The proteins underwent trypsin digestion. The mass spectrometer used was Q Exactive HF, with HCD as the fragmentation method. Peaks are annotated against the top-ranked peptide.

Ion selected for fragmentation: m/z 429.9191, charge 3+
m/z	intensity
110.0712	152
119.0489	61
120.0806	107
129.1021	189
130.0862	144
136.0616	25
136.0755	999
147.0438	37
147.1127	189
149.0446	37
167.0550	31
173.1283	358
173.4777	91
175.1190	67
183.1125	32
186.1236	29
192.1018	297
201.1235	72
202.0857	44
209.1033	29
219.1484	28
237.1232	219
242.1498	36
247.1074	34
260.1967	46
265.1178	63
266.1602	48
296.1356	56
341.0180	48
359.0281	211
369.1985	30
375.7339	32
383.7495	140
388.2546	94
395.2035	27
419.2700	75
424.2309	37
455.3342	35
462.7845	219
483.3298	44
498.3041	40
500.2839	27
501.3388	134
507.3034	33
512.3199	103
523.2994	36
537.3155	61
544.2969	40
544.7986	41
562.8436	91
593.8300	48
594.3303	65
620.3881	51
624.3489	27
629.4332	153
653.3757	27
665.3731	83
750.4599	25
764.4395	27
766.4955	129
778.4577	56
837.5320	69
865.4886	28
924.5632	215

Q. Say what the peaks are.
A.
147.1127: y1
260.1967: y2
388.2546: y4
501.3388: y5
629.4332: y6
766.4955: y7
383.7495: y7++
837.5320: y8
419.2700: y8++
924.5632: y9
462.7845: y9++
512.3199: y10++
562.8436: y11++
265.1178: b2
129.1021: y1-H2O
130.0862: y1-NH3
247.1074: b2-H2O
237.1232: a2
173.1283: int(TV-CO)
183.1125: int(TV-H2O)
201.1235: int(TV)
209.1033: int(AH)
242.1498: int(IGA)
266.1602: int(HK)
296.1356: int(SAH)
395.2035: int(VSAH)
424.2309: int(SAHK)
110.0712: imm(H)
136.0755: imm(Y)

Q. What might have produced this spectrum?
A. YTVSAHKIGALK
Probability: 0.99

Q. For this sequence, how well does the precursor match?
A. The computed m/z is 429.9188; the error is therefore +0.6 ppm.

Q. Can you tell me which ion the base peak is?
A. m/z: 136.0755 | Ion: imm(Y) | Description: the immonium ion of tyrosine